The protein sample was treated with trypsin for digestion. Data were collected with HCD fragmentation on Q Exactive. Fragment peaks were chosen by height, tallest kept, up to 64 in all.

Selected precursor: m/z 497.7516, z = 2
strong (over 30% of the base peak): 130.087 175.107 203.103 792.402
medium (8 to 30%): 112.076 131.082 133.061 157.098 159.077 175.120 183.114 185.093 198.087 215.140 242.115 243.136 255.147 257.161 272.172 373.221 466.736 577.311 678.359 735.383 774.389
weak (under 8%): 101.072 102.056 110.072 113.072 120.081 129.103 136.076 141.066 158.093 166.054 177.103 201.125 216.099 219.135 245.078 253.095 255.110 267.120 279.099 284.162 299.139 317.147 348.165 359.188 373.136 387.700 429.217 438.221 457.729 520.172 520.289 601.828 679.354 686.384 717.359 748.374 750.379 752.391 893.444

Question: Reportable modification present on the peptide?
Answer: No.

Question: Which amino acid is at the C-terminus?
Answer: That is arginine (R).

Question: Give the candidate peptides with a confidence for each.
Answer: TTGGTGFTPR (confident)

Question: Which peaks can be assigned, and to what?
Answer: 175.120 y1, 272.172 y2, 373.221 y3, 520.289 y4, 577.311 y5, 678.359 y6, 735.383 y7, 792.402 y8, 893.444 y9, 203.103 b2, 317.147 b4, 158.093 y1-NH3, 255.147 y2-NH3, 359.188 y7-H2O++, 774.389 y8-H2O, 387.700 y8-H2O++, 438.221 y9-H2O++, 185.093 b2-H2O, 242.115 b3-H2O, 299.139 b4-H2O, 175.107 a2, 131.082 int(TG-CO), 141.066 int(TG-H2O), 159.077 int(TG), 198.087 int(TGG-H2O), 216.099 int(TGG), 120.081 F immonium

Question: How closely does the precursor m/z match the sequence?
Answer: Compared with the calculated m/z (497.7513), the error amounts to +0.7 ppm.